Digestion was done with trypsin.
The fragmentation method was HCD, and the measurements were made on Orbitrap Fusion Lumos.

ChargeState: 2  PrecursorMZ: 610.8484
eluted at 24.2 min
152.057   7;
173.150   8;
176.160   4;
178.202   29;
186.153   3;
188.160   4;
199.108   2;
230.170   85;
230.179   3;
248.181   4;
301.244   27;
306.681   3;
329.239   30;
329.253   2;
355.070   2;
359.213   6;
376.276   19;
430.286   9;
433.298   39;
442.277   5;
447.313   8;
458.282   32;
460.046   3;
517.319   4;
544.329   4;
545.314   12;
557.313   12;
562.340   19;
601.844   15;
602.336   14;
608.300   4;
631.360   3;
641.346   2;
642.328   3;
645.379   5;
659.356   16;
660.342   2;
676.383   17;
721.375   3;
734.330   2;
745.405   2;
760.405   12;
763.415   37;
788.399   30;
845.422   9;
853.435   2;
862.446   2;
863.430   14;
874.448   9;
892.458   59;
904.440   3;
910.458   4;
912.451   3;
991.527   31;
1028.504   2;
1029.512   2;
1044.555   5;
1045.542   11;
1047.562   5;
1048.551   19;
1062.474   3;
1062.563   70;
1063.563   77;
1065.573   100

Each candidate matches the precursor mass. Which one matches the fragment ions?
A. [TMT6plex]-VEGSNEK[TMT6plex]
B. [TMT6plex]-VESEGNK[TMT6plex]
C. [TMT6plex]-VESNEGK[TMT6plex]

Candidate C: [TMT6plex]-VESNEGK[TMT6plex]. Matching b and y ions: 7 for A, 8 for B and 12 for C.

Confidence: 99%
Peak labels: 230.170 [intact tag]; 892.458 [y6]; 433.298 [y2]; 763.415 [y5]; 458.282 [b2]; 788.399 [b5]; 329.239 [b1]; 301.244 [a1]; 376.276 [y1]; 562.340 [y3]; 676.383 [y4]; 659.356 [b4]; 601.844 [prec-18^2]; 602.336 [prec-17^2]; 760.405 [a5]; 545.314 [b3]; 430.286 [a2]; 845.422 [b6]; 874.448 [y6-18]; 517.319 [a3]; 544.329 [y3-18]; 631.360 [a4]; 642.328 [b4-17]; 641.346 [b4-18]; 745.405 [y5-18]